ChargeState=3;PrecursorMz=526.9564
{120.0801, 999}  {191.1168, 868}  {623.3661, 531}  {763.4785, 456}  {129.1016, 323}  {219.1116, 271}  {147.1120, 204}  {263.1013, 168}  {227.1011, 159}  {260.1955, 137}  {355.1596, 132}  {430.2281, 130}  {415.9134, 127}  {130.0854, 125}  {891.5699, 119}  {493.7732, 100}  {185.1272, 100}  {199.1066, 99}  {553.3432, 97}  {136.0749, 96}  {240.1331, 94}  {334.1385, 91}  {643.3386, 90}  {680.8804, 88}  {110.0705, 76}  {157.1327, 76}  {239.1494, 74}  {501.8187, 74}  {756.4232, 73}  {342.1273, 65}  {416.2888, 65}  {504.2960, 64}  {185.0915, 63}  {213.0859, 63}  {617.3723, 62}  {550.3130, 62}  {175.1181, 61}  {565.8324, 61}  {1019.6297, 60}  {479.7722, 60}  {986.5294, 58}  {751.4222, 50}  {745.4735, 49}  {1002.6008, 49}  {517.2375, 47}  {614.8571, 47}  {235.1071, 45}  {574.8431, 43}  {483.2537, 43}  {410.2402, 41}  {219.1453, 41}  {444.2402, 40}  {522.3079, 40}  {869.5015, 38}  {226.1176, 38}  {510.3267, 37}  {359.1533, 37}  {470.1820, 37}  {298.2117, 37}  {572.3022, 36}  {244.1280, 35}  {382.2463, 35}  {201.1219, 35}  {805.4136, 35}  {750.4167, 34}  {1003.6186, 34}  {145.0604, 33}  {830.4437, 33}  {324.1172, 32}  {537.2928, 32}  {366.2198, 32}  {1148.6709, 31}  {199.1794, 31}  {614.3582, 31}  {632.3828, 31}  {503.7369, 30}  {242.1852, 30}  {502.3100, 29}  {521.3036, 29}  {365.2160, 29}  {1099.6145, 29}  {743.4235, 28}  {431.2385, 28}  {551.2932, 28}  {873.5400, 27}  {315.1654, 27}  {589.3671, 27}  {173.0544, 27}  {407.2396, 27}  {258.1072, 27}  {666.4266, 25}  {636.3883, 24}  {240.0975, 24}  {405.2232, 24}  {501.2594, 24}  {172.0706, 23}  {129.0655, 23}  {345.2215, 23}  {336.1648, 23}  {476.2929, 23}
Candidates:
1. AFDPEQKPLHGVLK (prob. 99%)
Calculated mass: 1577.8566 Da; Intensity explained: 70%; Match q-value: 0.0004; Taxon: Homo sapiens; Measured neutral mass: 1577.847 Da
Peak identities: y(1) 147.1120 | y(2) 260.1955 | y(4) 416.2888 | y(5) 553.3432 | y(6) 666.4266 | y(7) 763.4785 | y(7)++ 382.2463 | y(8) 891.5699 | y(9) 1019.6297 | y(10) 1148.6709 | y(10)++ 574.8431 | y(11)++ 623.3661 | y(11)+++ 415.9134 | y(12)++ 680.8804 | b(2) 219.1116 | b(3) 334.1385 | y(1)-H2O 129.1016 | y(1)-NH3 130.0854 | y(2)-H2O 242.1852 | y(9)-NH3 1002.6008 | y(10)-H2O++ 565.8324 | y(11)-H2O++ 614.3582 | y(11)-NH3++ 614.8571 | a(2) 191.1168 | int DP-CO 185.0915 | int PE-CO 199.1066 | int DP 213.0859 | int PE 227.1011 | int FD-CO 235.1071 | int EQ-H2O 240.0975 | int EQ 258.1072 | int FD 263.1013 | int DPE-H2O 324.1172 | int DPE 342.1273 | int PEQ 355.1596 | int PLHG 405.2232 | int LHGV 407.2396 | int KPLH 476.2929 | int PEQK 483.2537 | int PLHGVL 617.3723 | Imm-H 110.0705 | Imm-F 120.0801

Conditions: Taxon: Homo sapiens. Recorded for this sample: strain: A549; material: cell lysate immunoprecipitate; genotype: FGFR3 overexpression; extract: anti-FLAG immunoprecipitation. The proteins had been digested by trypsin. Fragmentation was carried out by HCD, with Orbitrap Exploris 480 as the instrument.